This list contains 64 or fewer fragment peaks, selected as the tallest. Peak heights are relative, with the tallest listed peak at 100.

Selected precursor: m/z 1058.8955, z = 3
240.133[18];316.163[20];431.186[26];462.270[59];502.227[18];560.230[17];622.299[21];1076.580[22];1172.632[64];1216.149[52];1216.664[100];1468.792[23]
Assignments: 240.133 b3, 316.163 internal-PAF, 462.270 y4, 502.227 b5, 560.230 internal-PAFDE, 622.299 y5, 1076.580 y9, 1172.632 y21++, 1216.149 y22++
Leading candidate: APAFDELSPSTELLETGIKVIDLIC[Carbamidomethyl]PFAK
Posterior probability: 0.90
Not ruled out: none found
Modified residues: carbamidomethylation on C25; Mass error: +2.4 ppm; Cleavages seen: 7 of 28; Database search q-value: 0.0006; Precursor neutral mass: 3173.665 Da; Order not shown by the fragments: A1-A3, F4-D5, E6-L7, P9-V20, I21-I24, P26-K29

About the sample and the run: Source organism: Burkholderia sp. H5.7(2011). Two Burkholderia strains isolated from uranium-contaminated soil were grown in microcosms with or without uranyl nitrate to study how they cope with uranium stress. Cell proteomes from treated and untreated cultures at day 1, the time of maximum uranium depletion, were compared by label-free shotgun proteomics alongside genome sequencing. Cell pellets lysed in SDS buffer with freeze-thaw and bead beating; SDS-PAGE lanes cut into four sections, in-gel trypsin digestion; nanoLC C18 60 min gradient, Q Exactive HF data-dependent MS/MS; three technical replicates. The sample: strain: SRS-46; genome: SAMN08567954; material: cells; treatment: untreated (no uranium); dose: 0 µM uranium; time: 1 day; medium: 4 M medium with 0.04% yeast extract. The digestion used trypsin.